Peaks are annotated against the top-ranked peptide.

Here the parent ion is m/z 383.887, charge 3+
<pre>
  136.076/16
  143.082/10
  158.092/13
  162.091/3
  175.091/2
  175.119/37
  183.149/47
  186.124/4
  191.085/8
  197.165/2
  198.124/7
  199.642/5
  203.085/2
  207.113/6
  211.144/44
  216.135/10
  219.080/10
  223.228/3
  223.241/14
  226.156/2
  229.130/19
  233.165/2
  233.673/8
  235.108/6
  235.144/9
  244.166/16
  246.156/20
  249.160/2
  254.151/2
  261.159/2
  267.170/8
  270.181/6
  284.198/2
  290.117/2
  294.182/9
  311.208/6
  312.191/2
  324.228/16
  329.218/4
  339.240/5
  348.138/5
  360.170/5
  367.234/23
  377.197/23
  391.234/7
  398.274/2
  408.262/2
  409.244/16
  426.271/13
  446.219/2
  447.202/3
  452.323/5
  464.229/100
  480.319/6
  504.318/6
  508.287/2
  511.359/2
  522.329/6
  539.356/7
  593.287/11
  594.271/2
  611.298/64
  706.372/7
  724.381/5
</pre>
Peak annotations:
175.119	y1 +R
246.156	y2 +A
377.197	y3 +M
464.229	y4 +S
611.298	y5 +F
724.381	y6 +I
216.135	b2 +SK
426.271	b4 +PI
539.356	b5 +I
270.181	b5^2
158.092	y1-NH3
229.130	y2-NH3
360.170	y3-NH3
446.219	y4-H2O
447.202	y4-NH3
593.287	y5-H2O
594.271	y5-NH3
706.372	y6-H2O
198.124	b2-H2O
408.262	b4-H2O
409.244	b4-NH3
522.329	b5-NH3
398.274	a4
511.359	a5
175.091	int MA-CO
183.149	int PI-CO
191.085	int SM-CO
203.085	int MA
207.113	int FS-CO
211.144	int PI
219.080	int SM
226.156	int KP
233.165	int IF-CO
235.108	int FS
261.159	int IF
290.117	int SMA
324.228	int PII
339.240	int KPI
452.323	int KPII
Proposed sequence: SKPIIFSMAR
Certainty: 0.98
Could also be: none
Intensity explained: 76%; Backbone bonds with an ion: 7 of 9; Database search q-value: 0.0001; Precursor neutral mass: 1148.639 Da

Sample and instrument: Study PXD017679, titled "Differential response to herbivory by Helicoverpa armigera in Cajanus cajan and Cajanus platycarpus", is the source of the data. Organism(s): Cajanus cajan. Recorded for this sample: material: leaf. For digestion, trypsin was used. Source instrument: Q Exactive HF.